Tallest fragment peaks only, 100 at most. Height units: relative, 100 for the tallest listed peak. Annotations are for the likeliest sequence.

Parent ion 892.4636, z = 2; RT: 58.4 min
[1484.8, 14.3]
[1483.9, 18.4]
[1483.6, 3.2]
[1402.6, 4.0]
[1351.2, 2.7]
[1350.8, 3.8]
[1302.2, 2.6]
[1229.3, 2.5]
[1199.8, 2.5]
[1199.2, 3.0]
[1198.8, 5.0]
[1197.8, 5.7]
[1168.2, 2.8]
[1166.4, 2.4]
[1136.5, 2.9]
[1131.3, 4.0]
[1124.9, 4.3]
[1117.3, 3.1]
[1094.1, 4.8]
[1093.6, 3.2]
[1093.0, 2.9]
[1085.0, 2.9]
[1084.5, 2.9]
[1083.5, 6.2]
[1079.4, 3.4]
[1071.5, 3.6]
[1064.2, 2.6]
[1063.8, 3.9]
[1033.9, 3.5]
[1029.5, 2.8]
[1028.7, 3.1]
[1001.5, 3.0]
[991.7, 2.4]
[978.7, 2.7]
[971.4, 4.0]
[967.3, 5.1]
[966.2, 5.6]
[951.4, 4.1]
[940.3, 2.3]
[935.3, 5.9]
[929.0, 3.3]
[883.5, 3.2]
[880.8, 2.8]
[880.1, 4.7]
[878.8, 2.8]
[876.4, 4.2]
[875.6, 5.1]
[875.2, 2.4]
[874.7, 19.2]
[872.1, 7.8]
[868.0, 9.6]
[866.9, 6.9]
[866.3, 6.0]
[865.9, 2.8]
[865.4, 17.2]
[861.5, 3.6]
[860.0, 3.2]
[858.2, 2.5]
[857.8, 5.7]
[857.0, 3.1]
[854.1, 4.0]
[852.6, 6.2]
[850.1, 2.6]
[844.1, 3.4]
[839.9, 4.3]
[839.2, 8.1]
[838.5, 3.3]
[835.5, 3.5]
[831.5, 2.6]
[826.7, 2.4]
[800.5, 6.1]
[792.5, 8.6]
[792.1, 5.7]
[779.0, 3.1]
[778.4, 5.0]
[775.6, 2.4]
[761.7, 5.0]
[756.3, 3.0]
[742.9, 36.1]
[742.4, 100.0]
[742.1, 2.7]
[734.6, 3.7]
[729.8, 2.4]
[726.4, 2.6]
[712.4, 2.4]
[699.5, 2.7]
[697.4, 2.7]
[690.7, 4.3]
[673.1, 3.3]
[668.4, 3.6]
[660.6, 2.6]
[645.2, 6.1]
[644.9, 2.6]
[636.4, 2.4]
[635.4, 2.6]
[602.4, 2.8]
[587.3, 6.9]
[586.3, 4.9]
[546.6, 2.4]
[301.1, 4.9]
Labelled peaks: [(301.1, "b(3)"), (586.3, "b(6)"), (587.3, "y(6)"), (742.4, "y(15)++"), (971.4, "b(10)"), (1028.7, "y(10)"), (1197.8, "b(12)"), (1350.8, "b(14)-H2O"), (1483.9, "y(15)"), (1484.8, "y(15) M+1")]
Candidate sequences:
  NSVPGMGISQLLGNSGPR - probable
Modifications: none
Chemical formula: C74H126N24O25S
Calculated mass: 1782.9047 Da
Error: +4.5 ppm
Share of listed intensity explained: 29%
Cleavages seen: 5 of 17
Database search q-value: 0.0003
Measured neutral mass: 1782.913 Da

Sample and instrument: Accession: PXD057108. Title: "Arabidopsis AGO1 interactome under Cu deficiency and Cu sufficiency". The analysed material came from Arabidopsis thaliana. Sample details: strain: Col-0; material: seedlings; time: 12 days growth; extract: Strep-Tactin affinity purification of TST-AGO1 complexes. Peptides were produced with trypsin as the protease. Recorded with CID fragmentation (instrument: Orbitrap Fusion). Low-resolution MS/MS; allow 0.5 m/z on fragment masses.